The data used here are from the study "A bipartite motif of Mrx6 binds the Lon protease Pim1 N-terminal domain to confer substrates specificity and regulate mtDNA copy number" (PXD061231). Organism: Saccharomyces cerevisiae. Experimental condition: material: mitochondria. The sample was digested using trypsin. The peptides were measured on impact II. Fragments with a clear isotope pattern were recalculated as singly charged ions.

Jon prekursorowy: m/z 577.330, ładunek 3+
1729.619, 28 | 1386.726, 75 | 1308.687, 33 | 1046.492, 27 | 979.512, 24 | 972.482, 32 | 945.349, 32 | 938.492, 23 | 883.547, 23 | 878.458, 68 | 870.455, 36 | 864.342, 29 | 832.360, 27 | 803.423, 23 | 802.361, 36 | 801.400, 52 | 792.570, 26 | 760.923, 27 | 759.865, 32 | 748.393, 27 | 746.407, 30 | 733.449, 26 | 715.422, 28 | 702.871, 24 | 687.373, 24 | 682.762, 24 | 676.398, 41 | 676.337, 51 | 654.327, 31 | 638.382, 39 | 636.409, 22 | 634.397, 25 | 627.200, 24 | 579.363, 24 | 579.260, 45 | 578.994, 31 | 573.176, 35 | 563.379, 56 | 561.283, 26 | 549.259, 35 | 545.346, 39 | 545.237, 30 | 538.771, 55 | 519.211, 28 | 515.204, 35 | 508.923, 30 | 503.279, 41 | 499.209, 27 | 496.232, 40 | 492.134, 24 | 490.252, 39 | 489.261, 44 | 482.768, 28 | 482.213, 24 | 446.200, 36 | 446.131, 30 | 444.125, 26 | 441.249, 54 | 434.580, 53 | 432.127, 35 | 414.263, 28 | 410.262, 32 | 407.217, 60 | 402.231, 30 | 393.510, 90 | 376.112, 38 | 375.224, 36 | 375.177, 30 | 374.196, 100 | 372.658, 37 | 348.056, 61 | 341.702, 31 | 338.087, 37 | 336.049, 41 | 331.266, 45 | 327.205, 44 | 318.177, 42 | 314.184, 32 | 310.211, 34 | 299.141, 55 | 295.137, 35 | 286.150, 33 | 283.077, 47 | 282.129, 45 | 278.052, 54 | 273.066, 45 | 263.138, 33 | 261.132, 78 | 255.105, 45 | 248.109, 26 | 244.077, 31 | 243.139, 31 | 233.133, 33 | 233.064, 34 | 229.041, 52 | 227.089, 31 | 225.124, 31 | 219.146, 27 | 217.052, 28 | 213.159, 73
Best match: IVIPLTNTDEVQFLK
Chance of being right: 0.90
Mods: none
Calculated mass: 1728.9662 Da
Matched intensity: 12%
Bond coverage: 5 of 14
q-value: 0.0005
Observed mass: 1728.968 Da
Residues the ladder does not order: I1-V2, P4-N7, D9-E10, V11-K15
Annotation: 213.159 = b2, 490.252 = y8++, 538.771 = y9-NH3++, 634.397 = y5, 702.871 = y12++, 733.449 = b7-H2O, 746.407 = y6-NH3, 878.458 = y7, 979.512 = y8, 1386.726 = y12-H2O